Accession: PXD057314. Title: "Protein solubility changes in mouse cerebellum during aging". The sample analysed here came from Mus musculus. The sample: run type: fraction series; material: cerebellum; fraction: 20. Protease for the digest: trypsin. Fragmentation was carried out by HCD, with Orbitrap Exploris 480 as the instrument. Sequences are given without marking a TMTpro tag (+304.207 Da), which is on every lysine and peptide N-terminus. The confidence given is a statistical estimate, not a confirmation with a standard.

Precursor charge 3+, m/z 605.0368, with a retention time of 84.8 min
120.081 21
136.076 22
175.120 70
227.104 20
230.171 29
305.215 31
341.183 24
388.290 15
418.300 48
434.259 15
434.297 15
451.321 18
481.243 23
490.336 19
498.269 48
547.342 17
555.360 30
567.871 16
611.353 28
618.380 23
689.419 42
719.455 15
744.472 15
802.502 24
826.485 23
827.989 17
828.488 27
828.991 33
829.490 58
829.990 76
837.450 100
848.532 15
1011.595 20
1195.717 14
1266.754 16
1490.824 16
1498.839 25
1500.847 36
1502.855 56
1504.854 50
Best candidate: ELAALYSPGKR [very strong, 99%]
Formula: C70[13C]14H139N17[15N]4O22
Theoretical neutral mass: 1812.0755 Da
Precursor mass error: +7.2 ppm
Backbone bonds with an ion: 7 of 10
Fragment matches:
y1: 175.120
b4: 689.419
cleaved tag: 305.215
b5: 802.502
b3: 618.380
immonium Y: 136.076
y6: 1011.595
b2: 547.342
y9: 1266.754
b1: 434.259
y4-NH3: 744.472
y5: 848.532
y8: 1195.717